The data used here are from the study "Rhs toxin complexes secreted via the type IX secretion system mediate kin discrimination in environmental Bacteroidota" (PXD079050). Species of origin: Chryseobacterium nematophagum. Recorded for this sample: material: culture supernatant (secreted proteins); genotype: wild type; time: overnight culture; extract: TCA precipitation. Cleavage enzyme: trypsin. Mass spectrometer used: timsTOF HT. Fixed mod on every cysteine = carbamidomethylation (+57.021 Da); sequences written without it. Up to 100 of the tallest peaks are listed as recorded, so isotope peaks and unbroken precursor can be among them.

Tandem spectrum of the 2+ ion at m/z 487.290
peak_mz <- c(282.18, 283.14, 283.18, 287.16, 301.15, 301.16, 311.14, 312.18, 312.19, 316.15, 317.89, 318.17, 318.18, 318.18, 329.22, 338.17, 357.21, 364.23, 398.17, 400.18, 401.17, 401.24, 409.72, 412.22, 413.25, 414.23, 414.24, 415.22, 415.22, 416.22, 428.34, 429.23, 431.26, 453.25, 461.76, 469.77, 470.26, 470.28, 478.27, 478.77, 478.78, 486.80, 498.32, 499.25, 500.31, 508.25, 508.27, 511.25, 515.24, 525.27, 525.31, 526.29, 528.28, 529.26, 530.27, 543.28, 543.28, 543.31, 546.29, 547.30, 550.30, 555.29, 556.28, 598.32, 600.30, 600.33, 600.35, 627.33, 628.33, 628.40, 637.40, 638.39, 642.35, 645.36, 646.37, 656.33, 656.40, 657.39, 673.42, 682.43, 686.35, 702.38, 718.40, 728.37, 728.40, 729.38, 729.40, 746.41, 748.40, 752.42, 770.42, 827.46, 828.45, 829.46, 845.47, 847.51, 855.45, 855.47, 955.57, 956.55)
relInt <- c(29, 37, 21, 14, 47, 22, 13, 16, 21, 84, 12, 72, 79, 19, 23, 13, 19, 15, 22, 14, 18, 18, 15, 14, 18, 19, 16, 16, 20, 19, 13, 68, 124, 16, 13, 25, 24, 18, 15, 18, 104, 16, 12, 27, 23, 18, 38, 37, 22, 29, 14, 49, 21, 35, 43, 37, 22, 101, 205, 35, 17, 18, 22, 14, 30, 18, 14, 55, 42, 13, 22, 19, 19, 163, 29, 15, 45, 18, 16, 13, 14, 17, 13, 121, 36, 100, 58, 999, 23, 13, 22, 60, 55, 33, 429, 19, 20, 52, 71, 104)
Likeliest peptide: KVTVDINGK
ID confidence: 0.99
Other candidates: n/a
Elemental formula: C42H76N12O14; Calculated mass: 972.5604 Da; Backbone bonds with an ion: 7 of 8; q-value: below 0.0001; Protein's organism: Chryseobacterium nematophagum; Measured neutral mass: 972.565 Da; Order taken from the database: N7-G8
Fragment annotation:
| m/z | ion |
|---|---|
| 301.15 | y3-NH3 |
| 312.19 | b3-NH3 |
| 316.15 | internal TVD |
| 318.18 | y3 |
| 329.22 | b3 |
| 413.25 | y4-H2O |
| 414.23 | b8++ |
| 415.22 | internal VTVD |
| 429.23 | internal TVDI |
| 431.26 | y4 |
| 478.78 | precursor-NH3++ |
| 525.31 | b5-H2O |
| 526.29 | b5-NH3 |
| 528.28 | y5-H2O |
| 529.26 | y5-NH3 |
| 543.31 | b5 |
| 546.29 | y5 |
| 638.39 | b6-H2O |
| 645.36 | y6 |
| 656.40 | b6 |
| 728.40 | y7-H2O |
| 746.41 | y7 |
| 752.42 | b7-H2O |
| 827.46 | b8 |
| 828.45 | y8-NH3 |
| 829.46 | y8-NH3 M+1 |
| 845.47 | y8 |